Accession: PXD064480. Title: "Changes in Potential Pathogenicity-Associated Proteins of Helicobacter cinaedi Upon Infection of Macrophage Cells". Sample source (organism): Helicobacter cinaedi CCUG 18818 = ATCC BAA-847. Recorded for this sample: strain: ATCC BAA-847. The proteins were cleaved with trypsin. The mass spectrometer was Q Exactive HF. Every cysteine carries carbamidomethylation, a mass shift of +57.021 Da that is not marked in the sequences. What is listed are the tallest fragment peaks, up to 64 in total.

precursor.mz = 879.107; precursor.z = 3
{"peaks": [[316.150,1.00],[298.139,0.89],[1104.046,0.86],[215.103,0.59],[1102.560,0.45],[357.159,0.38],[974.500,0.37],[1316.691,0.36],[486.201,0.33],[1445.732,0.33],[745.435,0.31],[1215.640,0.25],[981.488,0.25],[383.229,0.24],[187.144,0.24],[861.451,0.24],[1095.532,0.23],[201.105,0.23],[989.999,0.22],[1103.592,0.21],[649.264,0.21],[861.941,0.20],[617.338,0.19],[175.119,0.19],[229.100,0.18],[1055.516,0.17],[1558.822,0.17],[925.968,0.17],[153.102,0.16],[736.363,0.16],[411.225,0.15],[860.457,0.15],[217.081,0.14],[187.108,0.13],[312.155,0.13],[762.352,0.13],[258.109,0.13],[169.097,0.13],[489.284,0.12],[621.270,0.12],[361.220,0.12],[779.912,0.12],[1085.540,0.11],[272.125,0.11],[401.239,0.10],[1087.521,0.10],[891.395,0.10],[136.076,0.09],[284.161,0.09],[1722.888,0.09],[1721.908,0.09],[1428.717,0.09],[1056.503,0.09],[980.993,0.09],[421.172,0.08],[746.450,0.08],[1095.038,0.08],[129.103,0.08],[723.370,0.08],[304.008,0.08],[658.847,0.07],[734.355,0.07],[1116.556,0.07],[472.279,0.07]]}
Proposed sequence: VDTLPMQEYLETLQNDKQQSVR (prob. 99%)
Share of listed intensity explained: 79%
Cleavages seen: 19 of 21
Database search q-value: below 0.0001
Residues whose order the peaks leave open: V1-D2, S20-V21
Fragment matches:
ion	m/z
imm(Y)	136.076
y1	175.119
a2	187.108
internal PM-CO	201.105
b2	215.103
internal DT	217.081
internal PM	229.100
internal QE	258.109
b3-H2O	298.139
b3	316.150
internal PMQ	357.159
y3	361.220
b4-H2O	411.225
internal QEY	421.172
internal PMQE	486.201
y4	489.284
y5	617.338
internal PMQEY	649.264
y11++	658.847
y12++	723.370
y6	745.435
internal PMQEYL	762.352
y13++	779.912
y7	860.457
y14++	861.451
y15++	925.968
y8	974.500
y16-H2O++	980.993
y16-NH3++	981.488
y16++	989.999
y17++	1055.516
y9-NH3	1085.540
y18-H2O++	1095.038
y18-NH3++	1095.532
y9	1102.560
y18++	1104.046
y10	1215.640
y11	1316.691
y12-NH3	1428.717
y12	1445.732
y13	1558.822